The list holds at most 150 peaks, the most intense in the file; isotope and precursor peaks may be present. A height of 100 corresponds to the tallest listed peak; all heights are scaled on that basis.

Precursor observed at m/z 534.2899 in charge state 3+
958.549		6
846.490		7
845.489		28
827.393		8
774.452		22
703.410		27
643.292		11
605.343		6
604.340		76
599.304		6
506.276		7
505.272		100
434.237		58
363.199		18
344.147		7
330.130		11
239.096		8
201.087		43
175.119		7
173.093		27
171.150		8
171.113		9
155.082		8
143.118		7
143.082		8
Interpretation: AEVDDIIAAVVAASTR
Confidence in the match: 0.99
Modified residues: none
Formula: C68H117N19O25
Precursor error: +0.7 ppm
Backbone bonds with an ion: 10 of 15
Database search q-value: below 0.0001
Identified fragments:
175.119  y1
363.199  y3
434.237  y4
505.272  y5
604.340  y6
703.410  y7
774.452  y8
845.489  y9
201.087  b2
643.292  b6
173.093  a2
143.082  int AA
143.118  int AV-CO
171.113  int AV
330.130  int VDD
344.147  int EVD
506.276  y5 13C
605.343  y6 13C
846.490  y9 13C

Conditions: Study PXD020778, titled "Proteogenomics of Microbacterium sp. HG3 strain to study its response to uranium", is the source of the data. The analysed material came from Microbacterium sp. Experimental condition: strain: HG3. The protein sample was treated with trypsin for digestion. The instrument used was Q Exactive HF.